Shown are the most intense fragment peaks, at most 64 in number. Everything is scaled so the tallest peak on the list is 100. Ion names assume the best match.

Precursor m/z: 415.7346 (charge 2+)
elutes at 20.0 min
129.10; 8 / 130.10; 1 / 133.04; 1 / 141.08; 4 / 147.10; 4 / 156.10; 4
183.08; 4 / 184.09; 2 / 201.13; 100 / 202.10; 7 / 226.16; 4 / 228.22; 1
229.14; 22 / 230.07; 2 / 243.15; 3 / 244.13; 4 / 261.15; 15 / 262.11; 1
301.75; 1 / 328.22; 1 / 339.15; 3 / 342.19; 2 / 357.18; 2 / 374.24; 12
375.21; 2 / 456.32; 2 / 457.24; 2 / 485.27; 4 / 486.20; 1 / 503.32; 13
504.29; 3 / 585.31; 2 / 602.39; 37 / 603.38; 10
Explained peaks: 129.10 = y1-18, 147.10 = y1, 201.13 = a2, 229.14 = b2, 244.13 = y2-17, 261.15 = y2, 328.22 = b3, 357.18 = y3-17, 374.24 = y3, 375.21 = y3 13C, 485.27 = y4-18, 503.32 = y4, 504.29 = y4 13C, 602.39 = y5, 603.38 = y5 13C
Assignment: DIVELNK
Posterior probability: 99%
Alternatives: none
Mods: none
Elemental formula: C36H63N9O13
Calculated monoisotopic mass: 829.4545 Da
Share of listed intensity explained: 83%
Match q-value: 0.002
Protein: Large ribosomal subunit protein uL29 (rpmC, B8I7Y7)
Position in protein: 10-16
Protein's organism: Ruminiclostridium cellulolyticum
Precursor neutral mass: 829.455 Da
Stretches of unproven order: D1-I2

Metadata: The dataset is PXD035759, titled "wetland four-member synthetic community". Experimental condition: organism: Ruminiclostridium cellulolyticum + Desulfovibrio vulgaris + Methanospirillum hungatei + Methanosaeta concilii; strain: H10 + Hildenborough + JF-1 + GP6; material: cells (quad-culture cell pellet); medium: modified VM medium with 10 g/L cellulose. The peptides come from proteins digested with trypsin. Fragmentation by HCD; spectra measured on LTQ Orbitrap Elite. Fragment tolerance: 0.5 m/z.